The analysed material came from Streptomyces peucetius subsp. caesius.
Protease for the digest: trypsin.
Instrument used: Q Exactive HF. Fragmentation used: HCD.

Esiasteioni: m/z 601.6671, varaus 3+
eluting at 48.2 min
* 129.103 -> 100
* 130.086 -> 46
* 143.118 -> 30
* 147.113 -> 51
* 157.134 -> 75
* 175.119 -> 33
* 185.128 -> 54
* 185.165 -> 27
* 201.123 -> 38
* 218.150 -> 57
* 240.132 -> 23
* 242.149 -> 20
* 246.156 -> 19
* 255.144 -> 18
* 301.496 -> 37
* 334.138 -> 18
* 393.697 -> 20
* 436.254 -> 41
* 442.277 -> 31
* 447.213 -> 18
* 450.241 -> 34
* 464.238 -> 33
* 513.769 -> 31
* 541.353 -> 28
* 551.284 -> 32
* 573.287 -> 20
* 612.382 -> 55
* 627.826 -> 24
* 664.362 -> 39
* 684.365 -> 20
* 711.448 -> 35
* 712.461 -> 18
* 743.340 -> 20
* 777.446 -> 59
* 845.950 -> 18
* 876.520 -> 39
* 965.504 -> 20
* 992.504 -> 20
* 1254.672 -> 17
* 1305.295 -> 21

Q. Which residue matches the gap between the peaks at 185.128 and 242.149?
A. The distance between the peaks is 57.021, which fits the residue mass of glycine (G), 57.021.

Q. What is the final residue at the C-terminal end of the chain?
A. Residue: lysine (K).

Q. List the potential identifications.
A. LAGEKQYHVLLDAFAK [very strong]

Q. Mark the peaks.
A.
ion	m/z
y1-H2O	129.103
y1-NH3	130.086
y1	147.113
a2	157.134
b2	185.128
y2-NH3	201.123
y2	218.150
b3	242.149
int(DAF)	334.138
y4	436.254
b8++	464.238
b9++	513.769
y5	551.284
y6	664.362
b12++	684.365
y7	777.446
y8	876.520